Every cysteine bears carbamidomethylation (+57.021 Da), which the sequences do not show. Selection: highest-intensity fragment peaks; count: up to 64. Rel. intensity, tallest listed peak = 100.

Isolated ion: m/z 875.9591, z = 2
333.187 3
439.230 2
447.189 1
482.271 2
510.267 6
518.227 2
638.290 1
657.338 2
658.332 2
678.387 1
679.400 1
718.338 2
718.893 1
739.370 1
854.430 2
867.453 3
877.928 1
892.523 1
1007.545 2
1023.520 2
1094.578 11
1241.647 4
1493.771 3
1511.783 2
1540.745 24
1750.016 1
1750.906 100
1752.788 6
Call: (-17.03)-QKQAAFSDTIFVVGTR
Confidence in the match: very high
Modifications: cyclisation to pyroglutamate on the N-terminus; Formula: C79H123N21O24; Theoretical neutral mass: 1749.9050 Da; Precursor error: -0.8 ppm; Bond coverage: 8 of 15; Protein match: Glutamate/aspartate import solute-binding protein (gltI, P37902); Residues the ladder does not order: Q1-K2, Q3-A4, T9-I10, F11-V13, G14-R16
Assigned peaks: y3 333.187, b4 439.230, a5 482.271, b5 510.267, b6 657.338, y6 678.387, prec-NH3++ 867.453, y8 892.523, y9 1007.545, y10 1094.578, y11 1241.647, y14-H2O 1493.771, y14 1511.783, prec 1750.906

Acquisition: Organisms in this study: Saccharomyces cerevisiae and Escherichia coli str. K-12 substr. W3110. The sample: extract: newly synthesised protein eluate (amino acid-blocked streptavidin beads). Digested with trypsin. Instrument for these spectra: Bruker Daltonics timsTOF series.